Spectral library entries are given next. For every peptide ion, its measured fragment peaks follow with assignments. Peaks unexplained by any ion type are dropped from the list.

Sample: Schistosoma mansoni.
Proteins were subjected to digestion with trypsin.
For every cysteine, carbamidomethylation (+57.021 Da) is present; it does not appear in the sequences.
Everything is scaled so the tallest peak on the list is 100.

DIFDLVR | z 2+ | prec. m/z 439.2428
201.1236, 100 <a2>
649.3664, 96 <y5>
86.0971, 85 <immonium L/I>
120.0809, 45 <immonium F>
387.2715, 33 <y3>
502.2990, 23 <y4>
175.1192, 15 <y1>
72.0814, 14 <immonium V>
229.1188, 10 <b2>
88.0401, 6 <a1>
376.1861, 5 <b3>
263.1033, 3 <int(FD)>
Probability correct: 95%

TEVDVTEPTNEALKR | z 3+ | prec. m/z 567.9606
928.5205, 100 <y8>
203.1028, 43 <a2>
231.0973, 41 <b2>
1158.6096, 18 <y10>
1057.5636, 13 <y9>
215.1028, 11 <int(VD)>
187.1078, 10 <int(VD-CO)>
831.4684, 10 <y7>
730.4207, 9 <y6>
175.1188, 8 <y1>
298.1397, 6 <int(DVT-H2O)>
487.3355, 5 <y4>
213.0867, 5 <b2-H2O>
1039.5471, 5 <y9-H2O>
445.1931, 4 <b4>
427.1824, 4 <b4-H2O>
316.1503, 4 <int(DVT)>
183.1127, 4 <int(VT-H2O)>
911.4940, 4 <y8-NH3>
910.5106, 3 <y8-H2O>
616.3763, 3 <y5>
201.1232, 3 <int(VT)>
330.1666, 3 <b3>
713.3933, 2 <y6-NH3>
314.1714, 2 <int(VDV)>
303.2142, 2 <y2>
312.1562, 2 <b3-H2O>
415.2198, 2 <int(VDVT)>
686.8567, 2 <y12 2+>
416.2985, 2 <y3>
Probability correct: 99%